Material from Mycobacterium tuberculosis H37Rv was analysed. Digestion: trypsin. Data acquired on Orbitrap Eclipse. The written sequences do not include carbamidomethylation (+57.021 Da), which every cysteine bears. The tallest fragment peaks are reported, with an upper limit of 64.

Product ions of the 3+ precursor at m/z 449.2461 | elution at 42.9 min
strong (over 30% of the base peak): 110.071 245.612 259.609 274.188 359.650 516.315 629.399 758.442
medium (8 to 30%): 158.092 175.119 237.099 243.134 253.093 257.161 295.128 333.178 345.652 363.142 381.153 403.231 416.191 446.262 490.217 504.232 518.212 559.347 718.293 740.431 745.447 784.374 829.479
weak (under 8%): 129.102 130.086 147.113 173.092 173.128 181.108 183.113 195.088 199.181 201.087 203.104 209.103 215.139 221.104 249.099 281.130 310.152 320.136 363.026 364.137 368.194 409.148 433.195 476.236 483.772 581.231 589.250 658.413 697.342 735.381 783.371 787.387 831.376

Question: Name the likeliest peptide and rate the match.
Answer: GHTHAPSVLIGEK (99%)

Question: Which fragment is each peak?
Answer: 110.07 is H immonium; 129.10 is y1-18; 130.09 is y1-17; 147.11 is y1; 195.09 is b2; 333.18 is y3; 433.20 is b4; 446.26 is y4; 476.24 is a5; 504.23 is b5; 559.35 is y5; 658.41 is y6; 745.45 is y7; 787.39 is b8
Looks chimeric with: HDQHAEIIEVR [z=3] - 175.12 is y1; 253.09 is b2; 274.19 is y2; 381.15 is b3; 403.23 is y3; 516.32 is y4; 518.21 is b4; 589.25 is b5; 629.40 is y5; 718.29 is b6; 758.44 is y6; 829.48 is y7; 831.38 is b7